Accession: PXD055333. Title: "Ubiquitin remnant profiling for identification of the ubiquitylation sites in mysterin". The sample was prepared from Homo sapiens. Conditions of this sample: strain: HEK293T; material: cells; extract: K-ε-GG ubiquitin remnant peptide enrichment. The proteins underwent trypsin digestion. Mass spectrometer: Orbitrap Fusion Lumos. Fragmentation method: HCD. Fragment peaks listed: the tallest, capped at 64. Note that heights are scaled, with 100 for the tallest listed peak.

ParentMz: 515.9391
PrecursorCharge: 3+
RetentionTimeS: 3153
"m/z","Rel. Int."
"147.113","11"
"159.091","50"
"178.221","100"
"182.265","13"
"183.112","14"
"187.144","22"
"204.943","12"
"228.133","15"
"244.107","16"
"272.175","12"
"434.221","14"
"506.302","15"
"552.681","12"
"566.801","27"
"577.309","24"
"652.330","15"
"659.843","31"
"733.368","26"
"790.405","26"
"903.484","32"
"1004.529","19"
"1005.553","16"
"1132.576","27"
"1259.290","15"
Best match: GAVWGATLNK[GG]DATK
Match confidence: 99%
PTMs: a diglycine remnant of ubiquitin on K10
Calculated monoisotopic mass: 1544.7947 Da
Mass error: +0.5 ppm
Intensity explained: 48%
Protein's organism: Homo sapiens
Stretches of unproven order: G1-V3, G5-A6, N9-K10, D11-T13
Identified fragments: 147.113 y1, 434.221 y4, 790.405 y6, 903.484 y7, 1004.529 y8, 1132.576 y10, 566.801 y10++, 659.843 y11++, 228.133 b3, 244.107 int(WG), 159.091 imm(W)